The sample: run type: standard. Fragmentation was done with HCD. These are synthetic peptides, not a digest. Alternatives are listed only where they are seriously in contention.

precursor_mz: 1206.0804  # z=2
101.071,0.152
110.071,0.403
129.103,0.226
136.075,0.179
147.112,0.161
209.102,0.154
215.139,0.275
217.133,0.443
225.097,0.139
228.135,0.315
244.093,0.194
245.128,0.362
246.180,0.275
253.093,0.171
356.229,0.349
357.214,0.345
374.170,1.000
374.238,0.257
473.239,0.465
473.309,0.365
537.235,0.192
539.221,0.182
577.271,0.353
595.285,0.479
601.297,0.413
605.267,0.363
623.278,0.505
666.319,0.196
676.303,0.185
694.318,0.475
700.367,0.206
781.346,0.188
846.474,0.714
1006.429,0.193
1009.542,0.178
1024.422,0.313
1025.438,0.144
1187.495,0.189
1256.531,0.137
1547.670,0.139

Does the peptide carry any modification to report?
No, nothing to report.

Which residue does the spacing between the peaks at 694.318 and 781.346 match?
For a gap of 87.028, the match is serine (S), with residue mass 87.032.

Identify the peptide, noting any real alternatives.
EIQDHASQDYSKYPFEVQVK
ID confidence: firm, 99%
Competing matches: none close

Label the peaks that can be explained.
- internal-PFE, 374.170
- y7, 846.474
- b5, 623.278
- a5, 595.285
- b6, 694.318
- internal-PFEV, 473.239
- internal-PF-CO, 217.133
- internal-PFEVQ, 601.297
- imm(H), 110.071
- y4, 473.309
- b5-H2O, 605.267
- internal-PF, 245.128
- y3-H2O, 356.229
- y3-NH3, 357.214
- internal-VQ, 228.135
- b9, 1024.422
- y2, 246.180
- a2, 215.139
- y3, 374.238
- y1-H2O, 129.103
- internal-PFEVQV, 700.367
- a6, 666.319
- internal-QD, 244.093
- b9-H2O, 1006.429
- internal-YPFE, 537.235
- b10, 1187.495
- b7, 781.346
- b6-H2O, 676.303
- imm(Y), 136.075
- y8, 1009.542
- internal-DH, 253.093
- y1, 147.112
- internal-HA, 209.102
- imm(Q), 101.071
- b13-H2O, 1547.670
- internal-DH-CO, 225.097
- b11-H2O, 1256.531

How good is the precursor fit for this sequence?
Since the calculated m/z is 1206.0793, the error works out to +0.9 ppm.

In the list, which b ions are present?
b5, b6, b7, b9 and b10.

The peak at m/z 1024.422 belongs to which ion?
The signal at m/z 1024.422 is annotated b9: the first 9 residues (EIQDHASQD), charge 1+.